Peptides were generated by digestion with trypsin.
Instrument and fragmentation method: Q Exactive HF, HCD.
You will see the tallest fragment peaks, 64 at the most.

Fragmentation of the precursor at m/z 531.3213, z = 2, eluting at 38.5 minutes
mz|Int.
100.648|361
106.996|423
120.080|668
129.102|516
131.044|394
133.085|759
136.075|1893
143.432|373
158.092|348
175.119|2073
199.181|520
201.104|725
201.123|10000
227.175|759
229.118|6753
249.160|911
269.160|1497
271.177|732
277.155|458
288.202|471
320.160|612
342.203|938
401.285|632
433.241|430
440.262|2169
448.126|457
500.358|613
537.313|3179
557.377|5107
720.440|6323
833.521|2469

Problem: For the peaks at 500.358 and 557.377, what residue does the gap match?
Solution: The peaks are 57.019 apart, matching glycine (G) with residue mass 57.021.

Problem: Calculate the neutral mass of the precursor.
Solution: Computed: 1060.628 Da. Method: (m/z − 1.00728) × 2.

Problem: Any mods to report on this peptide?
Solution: No, none.

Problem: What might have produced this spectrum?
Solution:
#1 DLLYGVILR (0.99)

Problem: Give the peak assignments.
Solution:
immonium Y	136.075
y1-NH3	158.092
y1	175.119
internal LL-CO	199.181
a2	201.123
internal LL	227.175
b2	229.118
internal LY-CO	249.160
y2-NH3	271.177
internal LY	277.155
y2	288.202
internal YGV	320.160
b3	342.203
y3	401.285
internal LYGV	433.241
y4	500.358
y5	557.377
y6	720.440
y7	833.521

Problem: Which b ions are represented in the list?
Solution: b2 and b3.

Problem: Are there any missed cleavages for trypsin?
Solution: Count: 0.